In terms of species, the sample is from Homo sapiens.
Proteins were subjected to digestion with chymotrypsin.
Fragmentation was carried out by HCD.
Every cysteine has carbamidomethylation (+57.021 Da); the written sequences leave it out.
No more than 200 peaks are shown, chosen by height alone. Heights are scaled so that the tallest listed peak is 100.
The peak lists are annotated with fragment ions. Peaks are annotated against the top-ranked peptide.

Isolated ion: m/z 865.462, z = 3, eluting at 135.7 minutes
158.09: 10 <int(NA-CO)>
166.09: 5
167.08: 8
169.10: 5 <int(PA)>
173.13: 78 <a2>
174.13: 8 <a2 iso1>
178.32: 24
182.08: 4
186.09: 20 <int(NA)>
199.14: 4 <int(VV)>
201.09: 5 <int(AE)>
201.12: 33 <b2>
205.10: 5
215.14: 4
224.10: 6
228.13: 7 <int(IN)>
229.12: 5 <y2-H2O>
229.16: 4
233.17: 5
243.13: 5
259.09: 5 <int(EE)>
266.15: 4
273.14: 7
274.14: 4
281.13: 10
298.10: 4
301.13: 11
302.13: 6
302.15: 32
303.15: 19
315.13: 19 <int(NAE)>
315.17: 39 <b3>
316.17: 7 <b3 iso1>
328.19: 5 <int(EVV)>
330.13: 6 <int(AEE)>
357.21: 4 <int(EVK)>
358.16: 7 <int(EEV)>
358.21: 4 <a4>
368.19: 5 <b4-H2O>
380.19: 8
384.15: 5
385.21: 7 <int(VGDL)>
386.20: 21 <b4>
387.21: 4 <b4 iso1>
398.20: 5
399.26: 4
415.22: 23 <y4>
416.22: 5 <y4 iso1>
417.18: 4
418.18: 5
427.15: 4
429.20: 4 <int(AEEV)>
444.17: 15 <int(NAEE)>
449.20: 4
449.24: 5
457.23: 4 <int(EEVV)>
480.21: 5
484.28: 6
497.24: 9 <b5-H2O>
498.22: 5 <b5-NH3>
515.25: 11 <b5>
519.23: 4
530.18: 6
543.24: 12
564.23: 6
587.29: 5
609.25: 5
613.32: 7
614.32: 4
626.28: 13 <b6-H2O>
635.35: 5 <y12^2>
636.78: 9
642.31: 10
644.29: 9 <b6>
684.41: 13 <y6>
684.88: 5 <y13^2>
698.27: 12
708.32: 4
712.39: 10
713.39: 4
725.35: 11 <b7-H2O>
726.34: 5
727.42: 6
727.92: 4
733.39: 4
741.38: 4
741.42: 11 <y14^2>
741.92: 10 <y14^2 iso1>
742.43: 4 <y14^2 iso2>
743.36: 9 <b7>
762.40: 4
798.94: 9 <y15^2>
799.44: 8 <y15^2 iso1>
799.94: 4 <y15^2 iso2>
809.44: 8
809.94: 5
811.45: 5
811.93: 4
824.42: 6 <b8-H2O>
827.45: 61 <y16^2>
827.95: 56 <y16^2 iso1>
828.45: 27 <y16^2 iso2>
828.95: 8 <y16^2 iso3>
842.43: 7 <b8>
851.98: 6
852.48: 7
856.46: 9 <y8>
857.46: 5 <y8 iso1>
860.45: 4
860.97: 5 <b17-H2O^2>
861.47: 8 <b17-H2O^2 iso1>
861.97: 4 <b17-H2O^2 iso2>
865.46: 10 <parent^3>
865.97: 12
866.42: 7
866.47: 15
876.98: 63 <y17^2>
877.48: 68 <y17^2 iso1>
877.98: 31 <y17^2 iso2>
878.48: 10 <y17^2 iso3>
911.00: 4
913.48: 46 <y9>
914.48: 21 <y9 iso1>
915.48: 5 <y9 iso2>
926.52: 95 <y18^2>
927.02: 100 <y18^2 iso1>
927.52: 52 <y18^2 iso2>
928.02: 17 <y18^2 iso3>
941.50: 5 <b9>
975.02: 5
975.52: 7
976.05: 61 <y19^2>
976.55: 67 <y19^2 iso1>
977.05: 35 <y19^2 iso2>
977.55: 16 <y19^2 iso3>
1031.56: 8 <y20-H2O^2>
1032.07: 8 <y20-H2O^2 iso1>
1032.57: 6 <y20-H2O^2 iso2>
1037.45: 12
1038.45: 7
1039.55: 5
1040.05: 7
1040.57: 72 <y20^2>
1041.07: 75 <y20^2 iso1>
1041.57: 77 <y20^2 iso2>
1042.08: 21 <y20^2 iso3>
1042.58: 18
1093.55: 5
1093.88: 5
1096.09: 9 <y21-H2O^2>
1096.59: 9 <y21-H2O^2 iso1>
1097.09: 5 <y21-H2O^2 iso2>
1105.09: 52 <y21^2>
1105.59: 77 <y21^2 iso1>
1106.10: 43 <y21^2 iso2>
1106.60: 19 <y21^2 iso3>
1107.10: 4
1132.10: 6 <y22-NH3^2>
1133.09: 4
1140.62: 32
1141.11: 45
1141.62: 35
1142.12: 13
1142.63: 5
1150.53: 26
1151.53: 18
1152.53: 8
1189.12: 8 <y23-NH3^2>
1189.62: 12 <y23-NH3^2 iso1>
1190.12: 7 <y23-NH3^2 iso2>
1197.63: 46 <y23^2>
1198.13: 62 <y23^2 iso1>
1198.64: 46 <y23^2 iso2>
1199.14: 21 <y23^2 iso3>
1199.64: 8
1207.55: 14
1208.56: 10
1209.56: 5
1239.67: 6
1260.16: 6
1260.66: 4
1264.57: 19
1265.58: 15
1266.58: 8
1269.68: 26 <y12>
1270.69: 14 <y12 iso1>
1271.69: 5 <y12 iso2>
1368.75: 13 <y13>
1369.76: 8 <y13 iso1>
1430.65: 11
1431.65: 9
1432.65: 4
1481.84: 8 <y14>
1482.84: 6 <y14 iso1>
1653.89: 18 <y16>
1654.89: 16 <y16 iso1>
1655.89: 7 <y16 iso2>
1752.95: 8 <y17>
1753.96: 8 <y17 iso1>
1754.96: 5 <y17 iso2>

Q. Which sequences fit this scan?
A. SINAEEVVVGDLVEVKGGDRIPADL (prob. 0.99)

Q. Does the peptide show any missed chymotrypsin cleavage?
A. 1 found, after L12.